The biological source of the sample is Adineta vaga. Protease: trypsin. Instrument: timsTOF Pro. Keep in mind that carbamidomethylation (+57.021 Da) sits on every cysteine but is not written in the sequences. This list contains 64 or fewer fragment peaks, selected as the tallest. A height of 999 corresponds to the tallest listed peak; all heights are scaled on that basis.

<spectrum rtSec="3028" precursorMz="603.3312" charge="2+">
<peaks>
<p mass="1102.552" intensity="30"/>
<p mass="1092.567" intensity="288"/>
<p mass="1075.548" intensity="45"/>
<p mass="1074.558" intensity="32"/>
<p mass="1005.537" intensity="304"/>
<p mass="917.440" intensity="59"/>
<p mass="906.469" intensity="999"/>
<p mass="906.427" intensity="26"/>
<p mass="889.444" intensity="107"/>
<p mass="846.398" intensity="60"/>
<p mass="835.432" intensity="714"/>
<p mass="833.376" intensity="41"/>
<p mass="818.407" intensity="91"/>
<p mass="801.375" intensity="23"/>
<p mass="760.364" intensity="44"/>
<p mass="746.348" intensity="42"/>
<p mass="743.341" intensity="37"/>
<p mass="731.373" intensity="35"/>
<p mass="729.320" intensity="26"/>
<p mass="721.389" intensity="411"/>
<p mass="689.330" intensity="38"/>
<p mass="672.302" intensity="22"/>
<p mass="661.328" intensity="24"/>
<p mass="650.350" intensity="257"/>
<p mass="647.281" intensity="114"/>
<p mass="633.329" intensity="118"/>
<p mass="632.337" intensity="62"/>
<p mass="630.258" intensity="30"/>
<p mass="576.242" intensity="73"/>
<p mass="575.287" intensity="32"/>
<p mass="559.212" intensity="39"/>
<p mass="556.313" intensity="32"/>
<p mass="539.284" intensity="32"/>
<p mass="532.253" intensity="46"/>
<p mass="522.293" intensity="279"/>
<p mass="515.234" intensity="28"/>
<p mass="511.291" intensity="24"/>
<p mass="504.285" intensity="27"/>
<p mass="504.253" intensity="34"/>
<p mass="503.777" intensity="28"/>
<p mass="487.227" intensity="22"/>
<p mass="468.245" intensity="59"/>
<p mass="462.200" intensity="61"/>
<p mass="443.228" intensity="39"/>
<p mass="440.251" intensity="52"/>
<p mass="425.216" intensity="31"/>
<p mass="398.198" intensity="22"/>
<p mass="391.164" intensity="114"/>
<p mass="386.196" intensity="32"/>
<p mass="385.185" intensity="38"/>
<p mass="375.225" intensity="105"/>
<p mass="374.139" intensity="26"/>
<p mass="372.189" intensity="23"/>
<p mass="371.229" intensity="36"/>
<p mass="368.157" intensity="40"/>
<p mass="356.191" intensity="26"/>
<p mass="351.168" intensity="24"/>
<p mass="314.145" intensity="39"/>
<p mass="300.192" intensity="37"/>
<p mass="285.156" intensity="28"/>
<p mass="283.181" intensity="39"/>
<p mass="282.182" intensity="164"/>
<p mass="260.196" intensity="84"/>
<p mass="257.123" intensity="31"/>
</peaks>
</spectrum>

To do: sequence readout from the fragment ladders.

The precursor appears at m/z 603.3312 with charge 2+; its neutral mass is 1204.648 Da.

Beginning at water plus a proton (19.018), read the y ions from the C-terminus:
y2 260.196: +241.178 = a gap consistent with K + L/I
y3 375.225: +115.029 = D
y4 522.293: +147.068 = F
y5 650.350: +128.057 = Q
y6 721.389: +71.039 = A
y7 835.432: +114.043 = N
y8 906.469: +71.037 = A
y9 1005.537: +99.068 = V
y10 1092.567: +87.030 = S
From the last y ion to the whole peptide (MH+): 113.09 = L/I

b series, N-terminal end first, starting from the mass of a proton (1.007):
b(n) 300.192: +299.185 = a stretch that the mass alone does not identify
b(n) 371.229: +71.037 = A
b(n) 556.313: +185.084 = a gap consistent with A + N, or G + Q

Result: LSVANAQFD[gap 241.178], incomplete where a mass is shown. Leu and Ile weigh the same, so both are written L.

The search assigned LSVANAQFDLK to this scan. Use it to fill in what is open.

LK weighs 241.179, for the gap of 241.178.
Total: 1204.645 Da calculated, 1204.648 Da from the precursor.

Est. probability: 0.99
What each peak is:
- 257.123: ANA internal
- 260.196: y2
- 282.182: b3-H2O
- 285.156: VAN internal
- 300.192: b3
- 314.145: NAQ internal
- 356.191: VANA internal
- 371.229: b4
- 372.189: SVAN internal
- 375.225: y3
- 385.185: ANAQ internal
- 391.164: QFD internal
- 462.200: AQFD internal
- 468.245: b5-NH3
- 504.285: y4-H2O
- 522.293: y4
- 539.284: b6-NH3
- 556.313: b6
- 632.337: y5-H2O
- 633.329: y5-NH3
- 650.350: y5
- 721.389: y6
- 818.407: y7-NH3
- 835.432: y7
- 889.444: y8-NH3
- 906.469: y8
- 1005.537: y9
- 1074.558: y10-H2O
- 1075.548: y10-NH3
- 1092.567: y10